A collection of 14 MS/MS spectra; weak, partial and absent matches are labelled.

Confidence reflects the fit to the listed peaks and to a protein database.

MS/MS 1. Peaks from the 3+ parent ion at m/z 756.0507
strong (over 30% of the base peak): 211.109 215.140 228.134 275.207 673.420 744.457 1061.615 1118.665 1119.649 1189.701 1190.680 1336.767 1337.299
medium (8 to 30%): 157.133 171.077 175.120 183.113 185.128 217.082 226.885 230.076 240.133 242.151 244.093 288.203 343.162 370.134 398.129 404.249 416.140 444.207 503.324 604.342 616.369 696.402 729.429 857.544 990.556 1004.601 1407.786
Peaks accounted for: 1118.665 [y11], 1189.701 [y12], 744.457 [y7], 1336.767 [y13], 673.420 [y6], 1061.615 [y10], 228.134 [b2], 275.207 [y2], 211.109 [b2-NH3], 503.324 [y4], 857.544 [y8], 404.249 [y3], 157.133 [int(LA-CO)], 244.093 [int(N[Deamidated]GA)], 230.076 [int(ND)], 1407.786 [y14], 217.082 [int(DT)], 343.162 [b3], 185.128 [int(LA)], 242.151 [int(LAG)], 1004.601 [y9], 444.207 [b4]
Candidate: INDTN[Deamidated]GAGDAFAGGFLAGLVEKK (confidence 85%)
Modified residues: deamidation on N5 | Measured neutral mass: 2265.130 Da

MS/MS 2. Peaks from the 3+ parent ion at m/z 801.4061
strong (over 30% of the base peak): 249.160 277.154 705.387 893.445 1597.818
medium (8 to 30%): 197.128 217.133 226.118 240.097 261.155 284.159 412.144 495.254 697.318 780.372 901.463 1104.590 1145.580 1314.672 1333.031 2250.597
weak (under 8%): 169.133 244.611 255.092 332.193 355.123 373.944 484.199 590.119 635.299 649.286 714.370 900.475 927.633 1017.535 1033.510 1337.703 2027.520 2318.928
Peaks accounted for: 249.160 [a2], 705.387 [y6], 1597.818 [y14], 277.154 [b2], 197.128 [int(VP)], 1314.672 [y11], 261.155 [y2], 284.159 [int(PVS)], 495.254 [y4], 332.193 [y3], 169.133 [int(VP-CO)], 649.286 [b5]
Candidate: YIEQDGVPVSPFHDIPLYANK (confidence 90%)
Modified residues: none | Measured neutral mass: 2401.196 Da | Peptide ends: one end was not made by the enzyme

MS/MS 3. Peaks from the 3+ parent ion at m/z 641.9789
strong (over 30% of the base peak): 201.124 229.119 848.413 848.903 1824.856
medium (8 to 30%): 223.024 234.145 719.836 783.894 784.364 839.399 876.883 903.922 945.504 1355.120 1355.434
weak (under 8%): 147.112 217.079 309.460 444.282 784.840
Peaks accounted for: 201.124 [a2], 1824.856 [y16], 848.413 [y15++], 229.119 [b2], 945.504 [y8], 783.894 [y14++], 839.399 [y15-H2O++], 903.922 [y16-H2O++], 234.145 [y2], 444.282 [y4], 147.112 [y1]
Candidate: VEEGDQVTVGQC[Carbamidomethyl]RPLSK + a sodium ion in place of a proton (+21.982 Da) (site open) (confidence 40%)
Measured neutral mass: 1922.915 Da

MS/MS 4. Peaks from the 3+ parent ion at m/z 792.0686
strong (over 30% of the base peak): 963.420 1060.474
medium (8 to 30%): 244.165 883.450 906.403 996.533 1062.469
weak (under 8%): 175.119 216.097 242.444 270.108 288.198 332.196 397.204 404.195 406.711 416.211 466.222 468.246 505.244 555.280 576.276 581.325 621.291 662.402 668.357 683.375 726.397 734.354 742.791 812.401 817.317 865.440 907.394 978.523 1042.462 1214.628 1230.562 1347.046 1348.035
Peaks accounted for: 1060.474 [y11], 963.420 [y10], 883.450 [b9], 996.533 [b10], 906.403 [y9], 244.165 [y2], 505.244 [y4], 1042.462 [y11-H2O], 865.440 [b9-H2O], 581.325 [int(PAVEAI)], 978.523 [b10-H2O], 468.246 [int(PAVEA)], 576.276 [y5], 397.204 [int(PAVE)], 404.195 [y3], 1214.628 [b12], 734.354 [y7], 270.108 [int(PGN[Deamidated])], 683.375 [b7], 332.196 [int(AIF)], 216.097 [int(SQ)], 812.401 [b8], 1230.562 [y13], 416.211 [b4]
Candidate: LSQSPAVEAIFAVPGN[Deamidated]GGTATC[Carbamidomethyl]PK selected as M+1 (confidence 90%)
Modified residues: deamidation on N16 and carbamidomethylation on C22 | Measured neutral mass: 2373.184 Da (M+1 peak)

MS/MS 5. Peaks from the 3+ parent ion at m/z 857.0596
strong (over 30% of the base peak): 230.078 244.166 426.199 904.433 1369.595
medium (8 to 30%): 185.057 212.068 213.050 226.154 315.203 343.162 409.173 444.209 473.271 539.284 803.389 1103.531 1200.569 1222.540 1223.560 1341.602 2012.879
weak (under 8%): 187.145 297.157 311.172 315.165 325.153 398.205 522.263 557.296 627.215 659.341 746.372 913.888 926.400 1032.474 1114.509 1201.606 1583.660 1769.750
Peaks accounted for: 230.078 [b2], 244.166 [y2], 426.199 [b4-H2O], 904.433 [y10], 1369.595 [b12], 803.389 [y9], 2012.879 [y20], 1200.569 [y13], 1222.540 [b11-H2O], 343.162 [b3], 444.209 [b4], 315.203 [y3], 226.154 [y2-H2O], 1341.602 [a12], 539.284 [b5-H2O], 473.271 [y5], 213.050 [b2-NH3], 1103.531 [y12], 212.068 [b2-H2O], 297.157 [int(PAQ)], 746.372 [y8], 913.888 [y19++], 557.296 [b5], 315.165 [a3], 398.205 [int(PAQT)], 325.153 [b3-H2O], 659.341 [y7]
Candidate: DNLTLWTSSEAEPAQTGSGESAAPK and a sodium ion in place of a proton (+21.982 Da), position not fixed by the fragments (confidence 90%)
Measured neutral mass: 2568.157 Da

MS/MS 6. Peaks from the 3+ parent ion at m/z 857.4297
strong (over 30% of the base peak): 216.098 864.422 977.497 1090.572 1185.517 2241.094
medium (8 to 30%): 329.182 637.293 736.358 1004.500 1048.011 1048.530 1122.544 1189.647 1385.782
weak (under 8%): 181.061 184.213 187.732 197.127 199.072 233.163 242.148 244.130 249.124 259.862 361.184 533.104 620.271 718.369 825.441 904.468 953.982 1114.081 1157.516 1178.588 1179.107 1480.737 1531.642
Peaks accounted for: 216.098 [b2], 864.422 [y7], 977.497 [y8], 1090.572 [y9], 1185.517 [b11], 637.293 [y5], 329.182 [b3], 1189.647 [y10], 736.358 [y6], 1004.500 [y18++], 1048.011 [y19++], 1385.782 [y12], 199.072 [b2-NH3], 361.184 [y3], 953.982 [y17++], 197.127 [int(PV)], 1157.516 [a11], 620.271 [y5-NH3], 242.148 [int(QI)], 244.130 [int(TAA)]
Candidate: SQIFSTAADNQPVVLIQVFEGER plus a sodium ion in place of a proton (+21.982 Da), site not determined (confidence 90%)
Measured neutral mass: 2569.267 Da

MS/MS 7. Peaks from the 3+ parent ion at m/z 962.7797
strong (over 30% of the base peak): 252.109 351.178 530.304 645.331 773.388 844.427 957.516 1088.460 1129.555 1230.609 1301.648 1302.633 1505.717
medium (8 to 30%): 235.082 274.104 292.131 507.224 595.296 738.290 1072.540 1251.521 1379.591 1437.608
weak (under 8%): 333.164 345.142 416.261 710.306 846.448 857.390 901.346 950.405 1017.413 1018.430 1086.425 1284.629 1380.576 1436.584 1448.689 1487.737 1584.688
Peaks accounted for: 1129.555 [y11], 844.427 [y8], 351.178 [b3], 773.388 [y7], 1505.717 [y15], 1088.460 [b9], 957.516 [y9], 1230.609 [y12], 252.109 [b2], 530.304 [y5], 1301.648 [y13], 645.331 [y6], 1251.521 [b10], 507.224 [int(PFFD)], 1072.540 [y10], 738.290 [int(PFFDC[Carbamidomethyl]A)], 235.082 [b2-NH3], 595.296 [b5], 274.104 [int(TGD)], 292.131 [int(YQ)], 1379.591 [b11], 333.164 [b3-H2O], 1284.629 [y13-NH3], 1436.584 [b12], 1017.413 [b8], 857.390 [b7], 1448.689 [y14], 416.261 [y4], 1487.737 [y15-H2O], 345.142 [int(ATGD)]
Candidate: NHVPFFDC[Carbamidomethyl]AYQGFATGDLAQDNGAIR selected as M+2 (confidence 99%)
Modified residues: carbamidomethylation on C8 | Measured neutral mass: 2885.317 Da (M+2 peak)

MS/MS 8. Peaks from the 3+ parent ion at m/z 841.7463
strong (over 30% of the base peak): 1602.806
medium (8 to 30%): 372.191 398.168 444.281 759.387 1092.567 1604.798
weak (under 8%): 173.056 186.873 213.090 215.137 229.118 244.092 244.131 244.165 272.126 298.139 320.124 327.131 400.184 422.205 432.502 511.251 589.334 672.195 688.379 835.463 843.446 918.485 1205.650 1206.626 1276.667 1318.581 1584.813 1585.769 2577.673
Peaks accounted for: 1602.806 [y14], 1092.567 [y9], 398.168 [int(PDNA)], 835.463 [y7], 1585.769 [y14-NH3], 400.184 [b5], 1205.650 [y10], 327.131 [int(PDN)], 589.334 [y5], 272.126 [int(N[Deamidated]GV)], 244.092 [b3], 173.056 [int(N[Deamidated]G)], 1584.813 [y14-H2O], 1276.667 [y11], 1318.581 [b14], 511.251 [int(PDNAI)]
Candidate: GAN[Deamidated]GVAYSSLPDNAIEQFVDQAKK (confidence 85%)
Modified residues: deamidation on N3 | Measured neutral mass: 2522.217 Da

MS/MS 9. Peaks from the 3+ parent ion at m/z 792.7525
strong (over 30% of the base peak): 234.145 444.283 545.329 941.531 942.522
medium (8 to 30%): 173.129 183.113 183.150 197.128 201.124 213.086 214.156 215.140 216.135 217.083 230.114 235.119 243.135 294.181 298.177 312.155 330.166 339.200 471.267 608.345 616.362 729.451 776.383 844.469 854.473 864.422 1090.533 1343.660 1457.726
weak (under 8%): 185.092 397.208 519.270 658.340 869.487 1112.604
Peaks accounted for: 444.283 [y4], 941.531 [y9], 234.145 [y2], 545.329 [y5], 235.119 [int(PH)], 616.362 [y6], 201.124 [b2], 844.469 [y8], 729.451 [y7], 213.086 [int(PD)], 330.166 [b3], 312.155 [b3-H2O], 183.113 [b2-H2O], 173.129 [a2], 217.083 [int(SE)], 471.267 [y9++], 243.135 [int(EL)], 215.140 [int(EL-CO)], 216.135 [y2-H2O], 298.177 [int(PIS)], 519.270 [int(PHING)], 397.208 [int(PDLA)], 185.092 [int(PD-CO)]
Candidate: LSELEPHINGPFTPDLATPISK (confidence 99%)
Modified residues: none | Measured neutral mass: 2375.236 Da | Peptide ends: one end was not made by the enzyme

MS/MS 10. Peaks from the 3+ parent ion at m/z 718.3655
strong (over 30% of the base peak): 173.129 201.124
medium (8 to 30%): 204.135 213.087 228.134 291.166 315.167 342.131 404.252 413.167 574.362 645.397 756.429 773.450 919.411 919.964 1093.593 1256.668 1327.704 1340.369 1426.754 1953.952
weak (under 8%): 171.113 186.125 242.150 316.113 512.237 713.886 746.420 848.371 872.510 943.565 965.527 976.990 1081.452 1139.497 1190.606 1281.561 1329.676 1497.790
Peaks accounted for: no assignments
Candidate: unidentified
Measured neutral mass: 2152.075 Da

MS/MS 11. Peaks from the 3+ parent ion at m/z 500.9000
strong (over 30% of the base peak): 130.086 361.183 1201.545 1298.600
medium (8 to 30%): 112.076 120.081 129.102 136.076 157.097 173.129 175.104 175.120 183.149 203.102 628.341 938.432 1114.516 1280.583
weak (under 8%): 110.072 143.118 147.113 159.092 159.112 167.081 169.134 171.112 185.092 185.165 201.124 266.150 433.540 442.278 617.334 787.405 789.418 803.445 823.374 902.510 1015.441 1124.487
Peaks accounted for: 1298.600 [y12], 1201.545 [y11], 361.183 [y3], 175.104 [a2], 175.120 [y1], 120.081 [immonium F], 203.102 [b2], 1114.516 [y10], 1280.583 [y12-H2O], 143.118 [int(VA-CO)], 185.092 [b2-H2O], 1015.441 [y9], 171.112 [int(VA)], 433.540 [y12+++]
Candidate: TTPSVVAFAEDGER with a sodium ion in place of a proton (+21.982 Da); the site is not settled (confidence 90%)
Measured neutral mass: 1499.678 Da

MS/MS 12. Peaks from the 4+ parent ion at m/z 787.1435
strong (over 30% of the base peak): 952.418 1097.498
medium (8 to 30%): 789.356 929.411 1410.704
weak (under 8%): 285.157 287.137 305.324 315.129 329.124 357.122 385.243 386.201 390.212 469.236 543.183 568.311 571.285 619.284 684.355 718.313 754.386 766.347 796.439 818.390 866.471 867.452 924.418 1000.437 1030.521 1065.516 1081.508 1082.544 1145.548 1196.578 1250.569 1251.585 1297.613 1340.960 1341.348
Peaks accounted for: 1097.498 [y9], 952.418 [b8], 789.356 [b7], 929.411 [y7], 1410.704 [y12], 1000.437 [y8], 766.347 [y6], 1196.578 [y10], 924.418 [a8], 718.313 [b6], 818.390 [b16++], 390.212 [y3], 385.243 [int(AVIT)], 1297.613 [y11], 1065.516 [b9], 1250.569 [b12], 285.157 [int(NAV)], 619.284 [y5], 287.137 [int(TNA)], 386.201 [int(AVTN)]
Candidate: MRETAEAYLGGAVTNAVITVPAYFNDSQR selected as M+1 (confidence 99%)
Modified residues: none | Measured neutral mass: 3144.545 Da (M+1 peak)

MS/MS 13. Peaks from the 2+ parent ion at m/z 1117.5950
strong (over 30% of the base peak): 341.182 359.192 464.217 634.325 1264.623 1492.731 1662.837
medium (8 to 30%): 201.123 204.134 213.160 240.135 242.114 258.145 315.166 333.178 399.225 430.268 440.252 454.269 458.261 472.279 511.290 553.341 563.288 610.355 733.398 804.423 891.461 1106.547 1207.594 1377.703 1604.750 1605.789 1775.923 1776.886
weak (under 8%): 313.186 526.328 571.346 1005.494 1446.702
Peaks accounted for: 1662.837 [y17], 1492.731 [y15], 1264.623 [y13], 341.182 [b4-H2O], 634.325 [y6], 464.217 [y4], 359.192 [b4], 440.252 [b5-H2O], 1775.923 [y18], 1377.703 [y14], 458.261 [b5], 563.288 [y5], 204.134 [y2], 315.166 [y3-H2O], 201.123 [b2], 733.398 [y7], 553.341 [b6-H2O], 240.135 [b3-H2O], 430.268 [a5], 610.355 [b7-H2O], 1207.594 [y12], 1106.547 [y11], 891.461 [y9], 213.160 [int(VI)], 333.178 [y3], 399.225 [int(IGID)], 258.145 [b3], 804.423 [y8], 1005.494 [y10], 571.346 [b6]
Candidate: VTGTVIGIDLGTTNSAVAVMEGK selected as M+1 (confidence 99%)
Modified residues: none | Measured neutral mass: 2233.175 Da (M+1 peak)

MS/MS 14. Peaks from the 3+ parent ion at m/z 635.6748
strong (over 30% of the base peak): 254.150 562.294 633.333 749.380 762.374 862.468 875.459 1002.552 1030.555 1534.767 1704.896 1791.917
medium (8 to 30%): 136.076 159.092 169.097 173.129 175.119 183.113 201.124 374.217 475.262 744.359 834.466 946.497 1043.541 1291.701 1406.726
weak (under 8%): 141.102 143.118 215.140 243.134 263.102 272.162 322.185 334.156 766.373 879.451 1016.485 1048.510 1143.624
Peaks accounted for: 633.333 [y6], 762.374 [y7], 1791.917 [y17], 862.468 [b8], 1030.555 [b10], 562.294 [y5], 1704.896 [y16], 1534.767 [y14], 875.459 [y8], 254.150 [b3-H2O], 749.380 [b7], 183.113 [b2-H2O], 201.124 [b2], 834.466 [a8], 1043.541 [y10], 946.497 [y9], 169.097 [int(PA)], 1406.726 [y13], 175.119 [y1], 173.129 [a2], 475.262 [y4], 744.359 [y7-H2O], 374.217 [y3], 141.102 [int(PA-CO)], 272.162 [b3], 215.140 [int(LE-CO)], 243.134 [int(LE)], 1143.624 [b11]
Candidate: ISAVQDIIPALEASTQAR + a sodium ion in place of a proton (+21.982 Da) (site open) (confidence 90%)
Measured neutral mass: 1904.003 Da

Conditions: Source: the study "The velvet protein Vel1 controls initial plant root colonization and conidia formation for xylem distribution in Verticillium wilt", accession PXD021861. Sample organism: Verticillium dahliae JR2. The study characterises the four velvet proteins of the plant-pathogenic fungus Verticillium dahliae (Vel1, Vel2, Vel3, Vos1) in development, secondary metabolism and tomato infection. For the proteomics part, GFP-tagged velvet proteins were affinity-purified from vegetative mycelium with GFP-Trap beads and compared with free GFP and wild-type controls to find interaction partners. Digestion: trypsin. The mass spectrometer used for acquisition was Q Exactive HF. Multiply charged fragments may be listed at their singly charged m/z, since the data were charge-deconvoluted.